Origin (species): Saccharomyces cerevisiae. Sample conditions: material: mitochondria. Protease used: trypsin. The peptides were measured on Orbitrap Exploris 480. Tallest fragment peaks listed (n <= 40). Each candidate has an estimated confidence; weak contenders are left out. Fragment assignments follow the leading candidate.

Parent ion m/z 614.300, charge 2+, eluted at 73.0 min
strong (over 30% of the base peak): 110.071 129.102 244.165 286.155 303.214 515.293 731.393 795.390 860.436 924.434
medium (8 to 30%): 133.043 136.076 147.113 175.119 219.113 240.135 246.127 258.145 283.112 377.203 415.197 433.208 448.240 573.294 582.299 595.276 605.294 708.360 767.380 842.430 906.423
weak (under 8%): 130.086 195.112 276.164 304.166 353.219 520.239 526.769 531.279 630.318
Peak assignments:
| m/z | ion |
|---|---|
| 147.113 | y1 +K |
| 377.203 | y3 +TE |
| 448.240 | y4 +A |
| 595.276 | y5 +M(+15.99) |
| 708.360 | y6 +L |
| 795.390 | y7 +S |
| 924.434 | y8 +E |
| 526.769 | y9++ +K |
| 304.166 | b2 +(+27.99)-FK |
| 433.208 | b3 +E |
| 520.239 | b4 +S |
| 129.102 | y1-H2O |
| 130.086 | y1-NH3 |
| 258.145 | y2-H2O |
| 531.279 | y5-CH4SO |
| 731.393 | y7-CH4SO |
| 860.436 | y8-CH4SO |
| 906.423 | y8-H2O |
| 286.155 | b2-H2O |
| 415.197 | b3-H2O |
| 582.299 | parent-CH4SO++ |
| 605.294 | parent-H2O++ |
Possible identities:
* (+27.99)-FKESLM(+15.99)ATEK 90%
Elemental formula: C53H86N12O19S
Calculated monoisotopic mass: 1226.5853 Da
Share of listed intensity explained: 60%
Cleavages seen: 8 of 9
Observed mass: 1226.585 Da